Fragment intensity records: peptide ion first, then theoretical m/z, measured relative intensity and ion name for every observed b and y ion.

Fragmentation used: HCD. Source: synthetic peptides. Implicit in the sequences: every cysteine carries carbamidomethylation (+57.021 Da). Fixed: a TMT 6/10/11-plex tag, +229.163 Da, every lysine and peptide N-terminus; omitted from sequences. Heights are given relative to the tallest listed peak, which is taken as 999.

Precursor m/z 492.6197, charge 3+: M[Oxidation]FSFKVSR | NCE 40
	175.1190=999 <y1>
	550.3267=430 <y7^2+>
	433.2765=240 <y5^2+>
	476.7925=160 <y6^2+>
	262.1510=130 <y2>
	361.2194=110 <y3>
	377.2056=70 <b1>
	359.7423=60 <y4^2+>
	558.3198=60 <b5^2+>
	952.5778=50 <y6>
	865.5457=40 <y5>
	524.2740=30 <b2>
	718.4773=30 <y4>
	607.8540=20 <b6^2+>

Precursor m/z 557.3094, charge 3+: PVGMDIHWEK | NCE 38
	729.3802=999 <b5>
	691.3976=739 <y3>
	505.3183=470 <y2>
	842.4644=330 <b6>
	376.2757=310 <y1>
	414.7319=310 <y4^2+>
	490.2653=90 <b7^2+>
	426.2914=80 <b2>
	483.3128=80 <b3>
	828.4565=70 <y4>
	471.2740=60 <y5^2+>
	614.3533=50 <b4>
	979.5233=30 <b7>
	622.8184=20 <y8^2+>
	583.3049=10 <b8^2+>
	647.8262=10 <b9^2+>

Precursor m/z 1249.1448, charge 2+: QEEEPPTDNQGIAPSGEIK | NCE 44
	487.2714=999 <b2>
	616.3140=939 <b3>
	358.2288=749 <b1>
	745.3566=719 <b4>
	376.2757=709 <y1>
	859.5087=549 <y6>
	489.3598=340 <y2>
	930.5458=220 <y7>
	675.4238=170 <y4>
	842.4093=160 <b5>
	762.4559=100 <y5>
	1155.5367=80 <b8>
	618.4024=70 <y3>
	1100.6512=50 <y9>
	1043.6299=20 <y8>
	1269.5796=20 <b9>

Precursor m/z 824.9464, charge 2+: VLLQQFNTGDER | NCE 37
	304.1616=999 <y2>
	329.2386=490 <b1>
	442.3227=390 <b2>
	175.1190=290 <y1>
	555.4067=240 <b3>
	683.4653=170 <b4>
	1320.6543=140 <y11>
	811.5239=120 <b5>
	1207.5702=80 <y10>
	1094.4861=70 <y9>
	1345.7313=60 <b10>
	838.3690=50 <y7>
	966.4276=50 <y8>
	577.2576=40 <y5>
	958.5923=40 <b6>
	476.2100=30 <y4>
	691.3005=30 <y6>
	1072.6353=30 <b7>
	419.1885=20 <y3>
	1474.7739=20 <b11>

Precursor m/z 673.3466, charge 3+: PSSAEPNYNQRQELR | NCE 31
	865.9184=999 <b13^2+>
	659.3365=899 <y10^2+>
	701.3668=689 <b5>
	288.2030=609 <y2>
	922.4604=280 <b14^2+>
	175.1190=230 <y1>
	572.3242=110 <b4>
	912.4624=110 <b7>
	545.3042=60 <y4>
	737.3678=60 <b11^2+>
	846.4084=60 <y14^2+>
	501.2870=40 <b3>
	801.3971=40 <b12^2+>
	802.8924=40 <y13^2+>
	414.2550=30 <b2>
	759.3764=30 <y12^2+>
	417.2456=20 <y3>
	553.7887=20 <y8^2+>
	723.8578=20 <y11^2+>
	1075.5258=20 <b8>
	1189.5687=20 <b9>
	1317.6273=20 <b10>
	472.2570=10 <y7^2+>
	610.8102=10 <y9^2+>

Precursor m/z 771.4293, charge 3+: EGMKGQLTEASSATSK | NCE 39
	716.8972=999 <b9^2+>
	545.3100=979 <b6^2+>
	376.2757=599 <y1>
	564.3555=589 <y3>
	809.4566=549 <y6>
	652.3759=509 <b8^2+>
	463.3078=500 <y2>
	601.8520=470 <b7^2+>
	752.4157=460 <b10^2+>
	722.4246=450 <y5>
	880.4937=380 <y7>
	635.3926=350 <y4>
	359.2128=320 <b1>
	795.9317=310 <b11^2+>
	1110.5840=170 <y9>
	1009.5363=160 <y8>
	481.2807=150 <b5^2+>
	839.4478=150 <b12^2+>
	452.7700=140 <b4^2+>
	977.5376=140 <y15^2+>
	416.2343=120 <b2>
	874.9663=100 <b13^2+>
	547.2748=90 <b3>
	883.5067=80 <y13^2+>
	1223.6681=80 <y10>
	1089.6127=70 <b6>
	961.5541=50 <b5>
	925.4901=40 <b14^2+>
	1202.6968=40 <b7>
	282.6814=30 <y3^2+>

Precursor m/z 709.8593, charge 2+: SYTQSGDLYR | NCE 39
	451.2664=999 <y3>
	968.4523=699 <b7>
	175.1190=669 <y1>
	317.2022=330 <b1>
	709.3718=230 <b4>
	480.2656=200 <b2>
	581.3132=200 <b3>
	1081.5364=120 <b8>
	939.4531=110 <y8>
	338.1823=100 <y2>
	1102.5164=90 <y9>
	623.3148=60 <y5>
	796.4039=60 <b5>
	838.4053=60 <y7>
	853.4253=40 <b6>
	566.2933=30 <y4>

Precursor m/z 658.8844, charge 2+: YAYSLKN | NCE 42
	393.2336=999 <b1>
	464.2707=999 <b2>
	714.3660=769 <b4>
	627.3340=709 <b3>
	490.3187=490 <y2>
	690.4348=320 <y4>
	827.4501=280 <b5>
	924.5352=280 <y6>
	853.4981=240 <y5>
	603.4027=210 <y3>
	592.8576=160 <b6^2+>

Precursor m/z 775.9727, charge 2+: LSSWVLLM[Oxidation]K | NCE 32
	802.4661=999 <b5>
	343.2543=799 <b1>
	915.5501=799 <b6>
	703.3976=649 <b4>
	1028.6342=619 <b7>
	376.2757=480 <y1>
	517.3184=440 <b3>
	430.2863=400 <b2>
	749.4792=380 <y4>
	1208.6910=340 <y8>
	636.3952=310 <y3>
	523.3112=280 <y2>
	848.5477=220 <y5>
	1121.6591=140 <y7>
	1034.6270=110 <y6>
	1175.6696=110 <b8>